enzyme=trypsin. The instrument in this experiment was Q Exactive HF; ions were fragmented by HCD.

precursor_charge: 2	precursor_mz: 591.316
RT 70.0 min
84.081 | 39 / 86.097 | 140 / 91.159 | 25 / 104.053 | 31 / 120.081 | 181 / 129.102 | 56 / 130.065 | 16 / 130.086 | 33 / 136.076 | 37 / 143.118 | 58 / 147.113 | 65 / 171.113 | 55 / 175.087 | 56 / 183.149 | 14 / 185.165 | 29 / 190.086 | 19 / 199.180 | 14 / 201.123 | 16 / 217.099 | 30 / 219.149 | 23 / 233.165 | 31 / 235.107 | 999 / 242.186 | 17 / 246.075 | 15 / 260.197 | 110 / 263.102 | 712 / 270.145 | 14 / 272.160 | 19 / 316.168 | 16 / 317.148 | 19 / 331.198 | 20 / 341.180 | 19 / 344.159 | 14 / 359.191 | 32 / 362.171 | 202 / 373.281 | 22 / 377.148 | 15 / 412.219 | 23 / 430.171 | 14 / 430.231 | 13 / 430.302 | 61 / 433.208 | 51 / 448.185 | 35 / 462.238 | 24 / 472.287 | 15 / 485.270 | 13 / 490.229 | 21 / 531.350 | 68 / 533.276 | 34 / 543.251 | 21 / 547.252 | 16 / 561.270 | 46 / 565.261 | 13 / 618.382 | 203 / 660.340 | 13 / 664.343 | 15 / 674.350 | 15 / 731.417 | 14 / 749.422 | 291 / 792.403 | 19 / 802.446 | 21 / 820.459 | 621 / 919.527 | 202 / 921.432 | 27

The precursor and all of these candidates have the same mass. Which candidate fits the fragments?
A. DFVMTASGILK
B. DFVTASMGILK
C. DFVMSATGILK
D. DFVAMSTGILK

Choice D (DFVAMSTGILK). Matched ions (b and y): 8 for A, 8 for B, 9 for C and 12 for D.

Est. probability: 99%
Peak assignments:
* 235.107 = a2+
* 263.102 = b2+
* 820.459 = y8+
* 749.422 = y7+
* 618.382 = y6+
* 919.527 = y9+
* 362.171 = b3+
* 120.081 = imm(F)
* 86.097 = imm(L/I)
* 260.197 = y2+
* 531.350 = y5+
* 147.113 = y1+
* 430.302 = y4+
* 143.118 = int. VA-CO
* 129.102 = y1-H2O+
* 171.113 = int. VA
* 433.208 = b4+
* 84.081 = imm(K-NH3)
* 130.086 = y1-NH3+
* 359.191 = int. STGI
* 104.053 = imm(M)
* 373.281 = y3+
* 802.446 = y8-H2O+
* 272.160 = int. TGI
* 242.186 = y2-H2O+
* 377.148 = int. MSTG
* 344.159 = b3-H2O+
* 731.417 = y7-H2O+